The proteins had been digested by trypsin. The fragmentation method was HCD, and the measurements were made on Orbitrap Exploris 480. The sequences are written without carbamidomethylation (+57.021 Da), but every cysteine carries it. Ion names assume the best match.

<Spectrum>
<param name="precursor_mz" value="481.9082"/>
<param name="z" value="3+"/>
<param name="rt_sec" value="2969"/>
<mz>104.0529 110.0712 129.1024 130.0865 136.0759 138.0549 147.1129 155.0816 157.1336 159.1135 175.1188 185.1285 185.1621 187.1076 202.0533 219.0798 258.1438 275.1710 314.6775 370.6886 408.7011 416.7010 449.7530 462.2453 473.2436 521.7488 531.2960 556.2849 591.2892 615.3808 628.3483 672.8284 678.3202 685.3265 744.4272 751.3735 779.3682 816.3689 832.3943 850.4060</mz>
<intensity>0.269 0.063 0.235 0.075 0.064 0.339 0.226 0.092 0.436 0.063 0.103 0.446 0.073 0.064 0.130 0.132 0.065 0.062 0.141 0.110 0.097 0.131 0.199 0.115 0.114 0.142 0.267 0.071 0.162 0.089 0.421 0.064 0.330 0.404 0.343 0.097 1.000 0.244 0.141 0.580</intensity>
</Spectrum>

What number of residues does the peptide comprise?
It has 13 residues.

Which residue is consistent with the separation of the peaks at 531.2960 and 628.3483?
The difference is 97.0523, which corresponds to proline (P), residue mass 97.0528.

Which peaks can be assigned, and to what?
104.05 (immonium M), 129.10 (y1-H2O), 130.09 (y1-NH3), 147.11 (y1), 314.68 (y6++), 531.30 (y5), 556.28 (b5), 628.35 (y6), 672.83 (y12++), 685.33 (b6), 816.37 (b7)

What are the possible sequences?
VQRGDEMPPGVMK
Assignment confidence: 99%
Other contenders: none close
Apparently also in the isolation window: IATSETWR [z=2] - 175.12 (y1), 185.13 (b2), 462.25 (y3), 591.29 (y4), 678.32 (y5), 779.37 (y6), 850.41 (y7)